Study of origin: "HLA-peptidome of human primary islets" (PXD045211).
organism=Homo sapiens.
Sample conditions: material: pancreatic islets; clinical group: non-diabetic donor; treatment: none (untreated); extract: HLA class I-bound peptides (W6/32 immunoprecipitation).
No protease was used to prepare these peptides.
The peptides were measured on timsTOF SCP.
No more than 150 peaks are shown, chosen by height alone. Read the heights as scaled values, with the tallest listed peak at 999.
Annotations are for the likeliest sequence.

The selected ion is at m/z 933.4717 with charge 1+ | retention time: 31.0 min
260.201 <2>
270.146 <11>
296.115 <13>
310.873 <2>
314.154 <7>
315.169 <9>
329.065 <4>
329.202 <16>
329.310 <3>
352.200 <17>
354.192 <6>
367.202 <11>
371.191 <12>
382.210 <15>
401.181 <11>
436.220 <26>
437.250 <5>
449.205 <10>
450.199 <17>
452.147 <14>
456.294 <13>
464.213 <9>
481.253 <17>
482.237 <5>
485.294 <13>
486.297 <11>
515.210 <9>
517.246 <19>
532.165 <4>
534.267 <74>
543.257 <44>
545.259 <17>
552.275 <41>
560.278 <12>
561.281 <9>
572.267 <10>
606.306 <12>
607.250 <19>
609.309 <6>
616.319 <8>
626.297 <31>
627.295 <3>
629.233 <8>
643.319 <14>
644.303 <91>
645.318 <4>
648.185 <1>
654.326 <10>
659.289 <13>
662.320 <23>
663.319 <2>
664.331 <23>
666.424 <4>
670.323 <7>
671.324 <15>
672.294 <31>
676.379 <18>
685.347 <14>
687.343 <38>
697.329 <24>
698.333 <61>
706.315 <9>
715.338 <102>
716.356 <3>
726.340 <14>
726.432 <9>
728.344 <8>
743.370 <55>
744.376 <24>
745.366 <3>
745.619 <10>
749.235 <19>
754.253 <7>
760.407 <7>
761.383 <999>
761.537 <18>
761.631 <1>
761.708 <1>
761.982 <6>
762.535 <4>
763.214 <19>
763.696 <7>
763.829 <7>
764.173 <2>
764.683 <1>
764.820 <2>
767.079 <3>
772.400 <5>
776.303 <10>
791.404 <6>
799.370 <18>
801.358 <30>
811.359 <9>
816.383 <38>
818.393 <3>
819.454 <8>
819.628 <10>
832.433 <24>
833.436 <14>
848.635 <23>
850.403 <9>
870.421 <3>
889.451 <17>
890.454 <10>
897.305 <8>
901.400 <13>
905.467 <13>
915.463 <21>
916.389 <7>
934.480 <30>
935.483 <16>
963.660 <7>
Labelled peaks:
- y3 +YTV, 382.210
- y6 +PNA, 664.331
- y7 +P, 761.383
- y8 +A, 832.433
- b3 +TAP, 270.146
- b4 +P, 367.202
- b5 +N, 481.253
- b6 +A, 552.275
- b7 +Y, 715.338
- b8 +T, 816.383
- y7-18, 743.370
- b5-17, 464.213
- b6-18, 534.267
- b7-18, 697.329
- b7-17, 698.333
- b8-17, 799.370
- a7, 687.343
- p-18, 915.463
- internal-NAYT, 450.199
- internal-PPNAY, 543.257
- internal-PPNAYT, 644.303
- y7-18 13C, 744.376
- y8 13C, 833.436
What it could be:
1. TAPPNAYTV	0.99
Theoretical neutral mass: 932.4603 Da | Matched intensity: 66% | Bond coverage: 8 of 8 | Protein match: Dolichyl-diphosphooligosaccharide--protein glycosyltransferase 48 kDa subunit (DDOST, P39656) | Position in protein: 319-327 | Observed mass: 932.464 Da